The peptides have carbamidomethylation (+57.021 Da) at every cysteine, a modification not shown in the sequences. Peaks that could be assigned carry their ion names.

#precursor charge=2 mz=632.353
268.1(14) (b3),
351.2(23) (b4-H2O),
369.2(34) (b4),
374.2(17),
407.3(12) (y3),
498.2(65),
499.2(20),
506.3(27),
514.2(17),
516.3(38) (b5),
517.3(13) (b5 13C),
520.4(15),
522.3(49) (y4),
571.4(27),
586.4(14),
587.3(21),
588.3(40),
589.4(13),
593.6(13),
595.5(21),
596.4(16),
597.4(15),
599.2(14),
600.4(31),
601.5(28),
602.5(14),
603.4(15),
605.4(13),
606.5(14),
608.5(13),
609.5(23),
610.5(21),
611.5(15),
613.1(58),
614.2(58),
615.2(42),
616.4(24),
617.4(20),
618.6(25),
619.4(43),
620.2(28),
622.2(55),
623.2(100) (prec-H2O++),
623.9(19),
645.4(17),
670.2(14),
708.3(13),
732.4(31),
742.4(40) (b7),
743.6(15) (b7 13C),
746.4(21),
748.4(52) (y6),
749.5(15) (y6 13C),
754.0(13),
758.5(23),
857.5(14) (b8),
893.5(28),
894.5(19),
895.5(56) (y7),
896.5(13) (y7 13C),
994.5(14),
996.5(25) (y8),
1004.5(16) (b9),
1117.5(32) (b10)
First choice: [+26.0157]-AGLTFLIDM[+15.9949]IK, probability 90%
Mods: an acetaldehyde adduct on the N-terminus and oxidation on M9 | Calculated mass: 1262.6944 Da | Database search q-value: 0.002 | Residues whose order the peaks leave open: A1-L3

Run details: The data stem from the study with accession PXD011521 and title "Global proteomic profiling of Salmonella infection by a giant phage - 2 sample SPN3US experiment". Peptides were produced with trypsin as the protease. Instrument for these spectra: LTQ Orbitrap Velos. Expect fragment mass errors of up to 0.5 m/z.